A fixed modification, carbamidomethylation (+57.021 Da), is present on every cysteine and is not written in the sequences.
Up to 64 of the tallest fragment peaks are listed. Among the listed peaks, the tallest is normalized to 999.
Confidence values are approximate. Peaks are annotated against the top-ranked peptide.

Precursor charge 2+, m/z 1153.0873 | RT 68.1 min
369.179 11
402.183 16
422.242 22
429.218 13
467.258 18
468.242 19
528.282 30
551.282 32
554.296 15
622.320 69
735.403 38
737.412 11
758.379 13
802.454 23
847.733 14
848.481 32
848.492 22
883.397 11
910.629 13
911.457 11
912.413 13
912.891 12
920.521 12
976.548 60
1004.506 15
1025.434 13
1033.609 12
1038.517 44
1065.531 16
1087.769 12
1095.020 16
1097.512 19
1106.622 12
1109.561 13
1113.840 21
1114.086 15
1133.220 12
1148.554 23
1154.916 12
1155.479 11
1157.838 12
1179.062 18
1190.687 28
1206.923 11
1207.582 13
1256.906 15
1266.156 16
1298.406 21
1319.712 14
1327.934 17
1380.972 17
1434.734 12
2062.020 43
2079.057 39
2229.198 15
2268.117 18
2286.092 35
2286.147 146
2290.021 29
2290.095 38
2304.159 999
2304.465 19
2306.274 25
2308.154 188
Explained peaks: y4 422.242, y5 +E 551.282, y6 +A 622.320, y7 +I 735.403, y8 +L 848.492, y10 +GA 976.548, y12 +TI 1190.687, y13 +E 1319.712, y14 +D 1434.734, b4-NH3 369.179, b5-H2O 467.258, b5-NH3 468.242, b6-H2O 554.296
Interpretation: QVASVSANNDETIGALIAEAFGK
Assignment confidence: 0.90
Modifications: none
Precursor mass error: +0.1 ppm
Matched intensity: 14%
Bonds covered: 9 of 22
Source protein: Chaperonin GroEL (groL, A0A3M7TK91)
Location: 146-168
Organism: Chryseobacterium nematophagum
Order not fixed by the main ion series: Q1-N9, T12-I13, G14-A15, A20-K23

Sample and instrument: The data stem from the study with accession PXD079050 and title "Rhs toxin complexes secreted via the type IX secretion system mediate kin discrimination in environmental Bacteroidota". The analysed material came from Chryseobacterium nematophagum. The sample: material: culture supernatant (secreted proteins); genotype: wild type; time: overnight culture; extract: TCA precipitation. Proteins were digested with trypsin. Instrument for these spectra: timsTOF HT.